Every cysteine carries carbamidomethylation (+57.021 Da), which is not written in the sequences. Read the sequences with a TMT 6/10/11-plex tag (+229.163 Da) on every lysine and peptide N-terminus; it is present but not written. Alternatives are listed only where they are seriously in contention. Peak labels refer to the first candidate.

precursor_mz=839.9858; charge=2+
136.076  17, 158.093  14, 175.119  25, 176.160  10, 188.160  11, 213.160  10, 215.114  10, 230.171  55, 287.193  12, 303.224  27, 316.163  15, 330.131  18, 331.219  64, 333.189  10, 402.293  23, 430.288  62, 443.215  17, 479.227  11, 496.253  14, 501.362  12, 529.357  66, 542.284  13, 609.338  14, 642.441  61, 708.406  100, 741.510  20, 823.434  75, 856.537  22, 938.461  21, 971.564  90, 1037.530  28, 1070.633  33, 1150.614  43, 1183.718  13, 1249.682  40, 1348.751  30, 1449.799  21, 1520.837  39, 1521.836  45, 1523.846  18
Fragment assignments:
m/z 708.41: y6
m/z 971.56: b7
m/z 823.43: y7
m/z 529.36: b3
m/z 331.22: b1
m/z 430.29: b2
m/z 642.44: b4
m/z 230.17: tag ion
m/z 1150.61: y10
m/z 1249.68: y11
m/z 1070.63: b8
m/z 1348.75: y12
m/z 1037.53: y9
m/z 303.22: a1
m/z 175.12: y1
m/z 402.29: a2
m/z 856.54: b6
m/z 938.46: y8
m/z 741.51: b5
m/z 330.13: int. VDD
m/z 136.08: imm Y
m/z 443.22: int. LVDD
m/z 316.16: y3-NH3
m/z 158.09: y1-NH3
m/z 496.25: y4
m/z 609.34: y5
m/z 1183.72: b9
m/z 501.36: a3
m/z 479.23: y4-NH3
m/z 333.19: y3
m/z 215.11: y2-NH3
m/z 213.16: int. VL
Suggested sequence: TVVLVDDVLYTGR
Certainty: 99%
Not ruled out: none close
Modifications: only the fixed ones | Calculated mass: 1677.9504 Da | Share of listed intensity explained: 86% | From protein: Bifunctional protein PyrR (pyrR, B8FT14) | Location: 100-112 | Species: Desulfitobacterium hafniense | Residues whose order the peaks leave open: T11-G12

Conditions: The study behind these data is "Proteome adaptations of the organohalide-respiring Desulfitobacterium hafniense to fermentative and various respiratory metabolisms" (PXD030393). The sample analysed here came from Desulfitobacterium hafniense DCB-2. Desulfitobacterium hafniense strain DCB-2 was grown in six conditions (pyruvate fermentation and five respiratory combinations of electron donors: pyruvate, lactate, H2; and acceptors: fumarate, the organohalide 3-chloro-4-hydroxyphenylacetate) to identify proteins linked to each energy metabolism. Triplicate cultures (18 samples) were split over two TMT10plex sets with a pooled bridge channel, each set fractionated into 12 OFF-Gel fractions. Proteolysis was carried out with trypsin. Mass spectrometer: Orbitrap Fusion Lumos. Fragmentation method: HCD.